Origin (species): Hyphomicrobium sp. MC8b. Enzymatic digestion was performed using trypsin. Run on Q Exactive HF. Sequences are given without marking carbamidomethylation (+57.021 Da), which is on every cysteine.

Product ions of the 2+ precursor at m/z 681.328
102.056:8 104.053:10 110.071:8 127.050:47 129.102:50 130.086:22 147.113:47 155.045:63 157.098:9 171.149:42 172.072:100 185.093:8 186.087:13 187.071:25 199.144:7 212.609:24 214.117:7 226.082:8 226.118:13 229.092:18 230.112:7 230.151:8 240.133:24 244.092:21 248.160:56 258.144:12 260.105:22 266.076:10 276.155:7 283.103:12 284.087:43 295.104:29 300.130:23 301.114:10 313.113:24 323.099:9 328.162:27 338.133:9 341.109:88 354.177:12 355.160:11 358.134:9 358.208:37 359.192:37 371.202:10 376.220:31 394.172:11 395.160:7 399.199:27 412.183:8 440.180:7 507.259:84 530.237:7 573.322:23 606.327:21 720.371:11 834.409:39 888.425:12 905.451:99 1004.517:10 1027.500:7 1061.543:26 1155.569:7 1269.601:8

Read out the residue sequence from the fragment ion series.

For precursor m/z 681.328 and charge 2+: neutral mass 1360.641 Da.

y series, read from the C-terminus, starting from water plus a proton (19.018):
y1 147.113: +128.095 = K
y2 248.160: +101.047 = T
y3 376.220: +128.060 = Q
y4 507.259: +131.039 = M
y5 606.327: +99.068 = V
y6 720.371: +114.044 = N
y7 834.409: +114.038 = N
y8 905.451: +71.042 = A
y9 1004.517: +99.066 = V
y10 1061.543: +57.026 = G
Whole peptide (MH+) minus the last y ion: 300.11 = a gap consistent with H + Y, or N + W

b series (read from the N-terminus; start 1.007, a proton):
b2 172.072: +171.065 = a gap consistent with G + N
b3 301.114: +129.042 = E
b4 358.134: +57.020 = G

That gives [171.065 Da]EGVANNVMQTK; these steps do not settle the rest.

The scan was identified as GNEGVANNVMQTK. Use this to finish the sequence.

171.065 = GN (calculated 171.064)
Calculated mass 1360.641 Da; observed 1360.641 Da.

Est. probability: 99%
Fragment matches: 102.056 (imm(E)) | 104.053 (imm(M)) | 129.102 (y1-H2O) | 130.086 (y1-NH3) | 147.113 (y1) | 155.045 (b2-NH3) | 157.098 (internal-GV) | 172.072 (b2) | 186.087 (internal-AN) | 187.071 (internal-EG) | 214.117 (internal-NV) | 226.082 (internal-NE-H2O) | 229.092 (internal-NN) | 230.112 (internal-QT) | 230.151 (y2-H2O) | 244.092 (internal-NE) | 248.160 (y2) | 260.105 (internal-MQ) | 283.103 (b3-H2O) | 284.087 (b3-NH3) | 300.130 (internal-ANN) | 301.114 (b3) | 328.162 (internal-NNV) | 341.109 (b4-NH3) | 358.134 (b4) | 358.208 (y3-H2O) | 359.192 (y3-NH3) | 376.220 (y3) | 399.199 (internal-VANN) | 440.180 (b5-NH3) | 507.259 (y4) | 606.327 (y5) | 720.371 (y6) | 834.409 (y7) | 888.425 (y8-NH3) | 905.451 (y8) | 1004.517 (y9) | 1061.543 (y10)